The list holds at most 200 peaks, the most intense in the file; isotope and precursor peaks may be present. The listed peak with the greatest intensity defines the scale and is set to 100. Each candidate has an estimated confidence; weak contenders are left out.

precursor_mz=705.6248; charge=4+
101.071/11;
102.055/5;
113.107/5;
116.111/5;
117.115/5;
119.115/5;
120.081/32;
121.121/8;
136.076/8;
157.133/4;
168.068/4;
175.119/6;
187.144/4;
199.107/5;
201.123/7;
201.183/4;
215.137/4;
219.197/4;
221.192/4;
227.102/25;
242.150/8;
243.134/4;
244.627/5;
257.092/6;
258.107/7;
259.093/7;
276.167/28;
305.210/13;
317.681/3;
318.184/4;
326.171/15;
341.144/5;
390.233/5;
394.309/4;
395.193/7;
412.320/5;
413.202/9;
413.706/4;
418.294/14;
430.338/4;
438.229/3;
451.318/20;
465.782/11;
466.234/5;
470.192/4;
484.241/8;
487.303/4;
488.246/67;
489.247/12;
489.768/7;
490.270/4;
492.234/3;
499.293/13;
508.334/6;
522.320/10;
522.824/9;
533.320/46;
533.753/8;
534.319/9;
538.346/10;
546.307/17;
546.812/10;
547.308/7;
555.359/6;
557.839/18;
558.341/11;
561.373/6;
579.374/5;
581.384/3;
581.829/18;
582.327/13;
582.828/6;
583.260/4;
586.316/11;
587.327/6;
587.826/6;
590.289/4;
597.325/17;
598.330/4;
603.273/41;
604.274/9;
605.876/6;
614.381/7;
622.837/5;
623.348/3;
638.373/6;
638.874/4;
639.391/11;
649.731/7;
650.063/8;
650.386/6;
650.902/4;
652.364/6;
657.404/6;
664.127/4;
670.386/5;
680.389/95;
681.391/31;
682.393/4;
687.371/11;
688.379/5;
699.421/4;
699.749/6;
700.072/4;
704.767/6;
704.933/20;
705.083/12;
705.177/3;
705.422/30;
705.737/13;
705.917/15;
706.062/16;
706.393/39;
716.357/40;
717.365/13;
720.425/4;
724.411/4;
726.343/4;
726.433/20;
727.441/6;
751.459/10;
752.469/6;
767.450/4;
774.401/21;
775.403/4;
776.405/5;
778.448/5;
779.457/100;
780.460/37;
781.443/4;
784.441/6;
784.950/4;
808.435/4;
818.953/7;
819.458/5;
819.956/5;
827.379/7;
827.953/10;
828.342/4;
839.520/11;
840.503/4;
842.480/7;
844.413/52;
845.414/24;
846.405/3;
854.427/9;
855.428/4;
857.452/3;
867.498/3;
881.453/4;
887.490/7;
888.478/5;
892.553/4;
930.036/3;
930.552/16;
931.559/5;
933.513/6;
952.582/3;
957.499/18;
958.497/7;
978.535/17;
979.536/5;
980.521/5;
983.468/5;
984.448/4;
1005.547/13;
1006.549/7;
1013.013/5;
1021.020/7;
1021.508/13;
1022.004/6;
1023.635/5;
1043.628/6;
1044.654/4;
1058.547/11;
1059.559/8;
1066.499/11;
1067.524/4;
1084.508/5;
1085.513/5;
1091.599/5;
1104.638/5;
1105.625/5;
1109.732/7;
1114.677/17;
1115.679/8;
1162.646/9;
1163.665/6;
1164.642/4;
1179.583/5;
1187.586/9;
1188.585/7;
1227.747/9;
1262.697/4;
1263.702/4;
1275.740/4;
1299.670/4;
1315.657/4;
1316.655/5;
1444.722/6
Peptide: (+304.21)-LDFVPEVSALEQETIQIDPDTR (very high)
Molecular formula: C117[13C]7H199N30[15N]O43
Calculated mass: 2818.4543 Da
Bond coverage: 17 of 21
Taxon: Phaeodactylum tricornutum
Observed mass: 2818.470 Da
Ion assignments: 779.457: b4, 680.389: b3, 488.246: y4, 844.413: y7, 533.320: b2, 603.273: y5, 716.357: y6, 780.460: b4 13C, 681.391: b3 13C, 276.167: y2, 227.102: int(PE), 845.414: y7 13C, 957.499: y8, 597.325: int(PEVSAL), 326.171: int(VPE), 418.294: b1, 717.365: y6 13C, 305.210: whole tag, 1005.547: b6, 489.247: y4 13C, 101.071: imm(Q), 1058.547: y9, 534.319: b2 13C, 413.202: int(PEVS), 604.274: y5 13C, 1187.586: y10, 121.121: tag reporter, 242.150: int(IQ), 484.241: int(PEVSA), 1059.559: y9 13C, 1188.585: y10 13C, 827.379: y7-NH3, 1006.549: b6 13C, 258.107: int(EQ), 958.497: y8 13C, 1021.020: y18 2+, 175.119: y1, 244.627: y4 2+, 199.107: int(PE-CO), 113.107: tag reporter, 1316.655: y11 13C, 102.055: imm(E), 116.111: tag reporter, 117.115: tag reporter, 119.115: tag reporter, 1104.638: b7, 243.134: int(LE), 682.393: b3 13C2, 1262.697: b9, 598.330: int(PEVSAL) 13C, 1315.657: y11, 1263.702: b9 13C, 215.137: int(TI), 187.144: int(TI-CO)

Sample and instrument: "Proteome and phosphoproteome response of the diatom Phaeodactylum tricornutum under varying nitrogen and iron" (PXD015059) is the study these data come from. Species sampled: Phaeodactylum tricornutum. Experimental condition: material: cells. Proteins were digested with trypsin. Instrument | LTQ Orbitrap Velos.